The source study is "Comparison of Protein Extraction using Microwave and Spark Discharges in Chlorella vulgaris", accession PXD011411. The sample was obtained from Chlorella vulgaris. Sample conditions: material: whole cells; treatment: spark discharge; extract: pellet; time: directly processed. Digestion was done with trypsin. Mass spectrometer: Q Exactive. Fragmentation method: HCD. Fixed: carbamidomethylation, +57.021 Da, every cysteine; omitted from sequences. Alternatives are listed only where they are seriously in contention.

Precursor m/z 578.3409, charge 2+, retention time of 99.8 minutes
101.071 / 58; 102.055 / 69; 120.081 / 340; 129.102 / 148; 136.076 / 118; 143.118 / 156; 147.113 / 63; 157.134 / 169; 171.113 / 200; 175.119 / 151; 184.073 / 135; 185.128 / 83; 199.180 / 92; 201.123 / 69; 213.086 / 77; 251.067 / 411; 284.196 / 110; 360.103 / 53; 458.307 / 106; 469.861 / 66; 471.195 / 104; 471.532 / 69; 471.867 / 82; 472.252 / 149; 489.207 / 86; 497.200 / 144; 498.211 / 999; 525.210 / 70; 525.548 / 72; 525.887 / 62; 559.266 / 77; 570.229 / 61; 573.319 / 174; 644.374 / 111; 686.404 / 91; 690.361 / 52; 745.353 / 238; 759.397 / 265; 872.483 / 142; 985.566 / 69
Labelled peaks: 175.119 [y1] | 458.307 [y4] | 644.374 [y6] | 759.397 [y7] | 872.483 [y8] | 985.566 [y9] | 171.113 [b2] | 284.196 [b3] | 143.118 [a2]
Putative IDs:
1. VALIDADIGLR	firm
PTMs: none
Calculated monoisotopic mass: 1154.6659 Da
Precursor mass error: +1.1 ppm
Backbone bonds with an ion: 6 of 10
Order not fixed by the main ion series: V1-A2, A6-D7, I8-L10